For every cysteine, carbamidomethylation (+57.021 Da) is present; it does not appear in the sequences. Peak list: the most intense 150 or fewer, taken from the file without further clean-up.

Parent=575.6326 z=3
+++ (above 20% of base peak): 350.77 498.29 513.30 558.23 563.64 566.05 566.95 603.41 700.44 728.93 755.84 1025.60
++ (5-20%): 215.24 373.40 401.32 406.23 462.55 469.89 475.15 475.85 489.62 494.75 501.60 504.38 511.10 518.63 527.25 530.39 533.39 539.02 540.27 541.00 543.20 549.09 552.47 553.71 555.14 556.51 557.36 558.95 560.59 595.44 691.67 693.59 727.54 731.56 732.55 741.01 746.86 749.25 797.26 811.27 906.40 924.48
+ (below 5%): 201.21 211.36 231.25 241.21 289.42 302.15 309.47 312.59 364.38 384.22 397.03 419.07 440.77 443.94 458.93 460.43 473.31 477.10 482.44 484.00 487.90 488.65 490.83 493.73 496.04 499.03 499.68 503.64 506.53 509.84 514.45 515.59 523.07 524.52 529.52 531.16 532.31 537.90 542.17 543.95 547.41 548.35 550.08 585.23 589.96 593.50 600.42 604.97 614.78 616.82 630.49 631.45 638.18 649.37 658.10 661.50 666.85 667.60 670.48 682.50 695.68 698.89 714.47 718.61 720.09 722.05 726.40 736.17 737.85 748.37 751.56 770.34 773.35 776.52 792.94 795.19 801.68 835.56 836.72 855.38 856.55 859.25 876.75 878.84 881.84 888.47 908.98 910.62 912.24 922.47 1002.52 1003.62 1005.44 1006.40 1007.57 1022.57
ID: LTPEDSPALTPPSPFR (confidence 99%)
PTMs: none; Formula: C78H121N19O25; Cleavages seen: 6 of 15; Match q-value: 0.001; Taxon: Mus musculus
Labelled peaks: 215.24 -> b2; 350.77 -> y6++; 401.32 -> y3-H2O or y7++; 406.23 -> b8++; 504.38 -> b10-H2O++; 513.30 -> b10++; 556.51 -> b5; 603.41 -> y5; 693.59 -> b14-H2O++; 700.44 -> y6; 755.84 -> y14++; 811.27 -> b8; 924.48 -> b9; 1025.60 -> b10

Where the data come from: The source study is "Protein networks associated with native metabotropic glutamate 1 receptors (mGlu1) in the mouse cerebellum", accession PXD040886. Sample organism: Mus musculus. Experimental condition: material: cerebellum; treatment: immunoprecipitation with anti-mGlu1α antibody. Digestion: trypsin. These are CID spectra acquired on LTQ Orbitrap. Fragment masses are of low resolution, good to about 0.5 m/z.